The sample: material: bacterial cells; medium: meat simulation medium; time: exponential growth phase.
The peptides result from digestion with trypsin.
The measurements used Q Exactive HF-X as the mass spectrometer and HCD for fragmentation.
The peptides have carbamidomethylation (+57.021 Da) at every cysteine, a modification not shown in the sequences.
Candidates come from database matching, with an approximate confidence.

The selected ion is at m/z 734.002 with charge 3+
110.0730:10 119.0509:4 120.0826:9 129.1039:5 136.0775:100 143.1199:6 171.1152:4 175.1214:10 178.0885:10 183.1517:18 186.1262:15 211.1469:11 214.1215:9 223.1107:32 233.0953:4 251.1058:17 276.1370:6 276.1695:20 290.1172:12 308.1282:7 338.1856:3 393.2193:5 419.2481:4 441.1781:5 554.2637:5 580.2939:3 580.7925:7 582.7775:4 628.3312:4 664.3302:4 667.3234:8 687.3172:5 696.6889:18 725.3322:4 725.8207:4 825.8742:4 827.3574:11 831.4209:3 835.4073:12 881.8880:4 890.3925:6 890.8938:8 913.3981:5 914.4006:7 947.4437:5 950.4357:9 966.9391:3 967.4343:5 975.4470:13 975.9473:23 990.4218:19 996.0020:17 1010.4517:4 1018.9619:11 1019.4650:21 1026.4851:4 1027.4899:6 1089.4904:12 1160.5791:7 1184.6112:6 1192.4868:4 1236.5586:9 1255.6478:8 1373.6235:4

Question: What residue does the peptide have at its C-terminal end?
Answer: Arginine, R.

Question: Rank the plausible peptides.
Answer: {"YSGLEYNHFVYCSNQYR": "firm"}

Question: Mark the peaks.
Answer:
mz,ion
110.0730,imm H
120.0826,imm F
136.0775,imm Y
143.1199,internal-GL-CO
171.1152,internal-GL
175.1214,y1
223.1107,a2
233.0953,b2-H2O
251.1058,b2
290.1172,b3-H2O
308.1282,b3
338.1856,y2
580.2939,y4
667.3234,y5
687.3172,b11++
825.8742,y12++
827.3574,b7
881.8880,y13-NH3++
890.3925,y13++
890.8938,y13++ isotope
966.9391,y15-NH3++
967.4343,y15-NH3++ isotope
975.4470,y15++
975.9473,y15++ isotope
990.4218,y7
1010.4517,y16-NH3++
1018.9619,y16++
1019.4650,y16++ isotope
1089.4904,y8
1236.5586,y9
1373.6235,b11

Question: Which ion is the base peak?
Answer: Identity of m/z 136.0775: imm Y - the immonium ion of tyrosine.

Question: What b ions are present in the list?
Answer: b2, b3, b7 and b11.

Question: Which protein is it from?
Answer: DUF871 domain-containing protein (RAK27_05845, A0AAW9JRN1, Carnobacterium maltaromaticum), residues 153 to 169.